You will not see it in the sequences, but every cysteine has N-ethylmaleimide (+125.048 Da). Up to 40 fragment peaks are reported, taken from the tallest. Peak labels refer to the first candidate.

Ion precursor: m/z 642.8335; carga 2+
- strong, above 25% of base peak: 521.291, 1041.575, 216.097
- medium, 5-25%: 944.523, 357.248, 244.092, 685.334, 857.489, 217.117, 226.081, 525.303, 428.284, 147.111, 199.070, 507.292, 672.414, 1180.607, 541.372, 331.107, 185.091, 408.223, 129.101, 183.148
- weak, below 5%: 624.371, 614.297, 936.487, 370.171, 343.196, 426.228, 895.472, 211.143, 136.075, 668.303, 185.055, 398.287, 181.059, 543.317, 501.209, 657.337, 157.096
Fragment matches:
- y1-H2O, 129.10
- y1, 147.11
- internal PS-CO, 157.10
- internal PI-CO, 183.15
- internal PS, 185.09
- internal PI, 211.14
- a2, 216.10
- b2-H2O, 226.08
- b2, 244.09
- y3, 357.25
- internal PSGQ, 370.17
- y4, 428.28
- internal PSGQM, 501.21
- y10^2, 521.29
- y5, 541.37
- internal PSGQML, 614.30
- y6, 672.41
- y8, 857.49
- y9, 944.52
- y10, 1041.58
Peptide: NEPSGQMLAPIK
Estimated probability: 99%
PTMs: none; Elemental formula: C55H93N15O18S; Monoisotopic mass: 1283.6544 Da; Precursor mass error: -1.5 ppm; Matched intensity: 75%; Bonds covered: 8 of 11; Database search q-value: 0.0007

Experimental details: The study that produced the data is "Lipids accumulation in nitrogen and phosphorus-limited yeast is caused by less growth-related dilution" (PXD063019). Species listed for the study: Yarrowia lipolytica and Rhodotorula toruloides. Sample details: strain: IFO0880; material: cells; method: label-free data-dependent acquisition, Orbitrap Fusion Lumos. enzyme=trypsin. MS/MS fragmentation: HCD.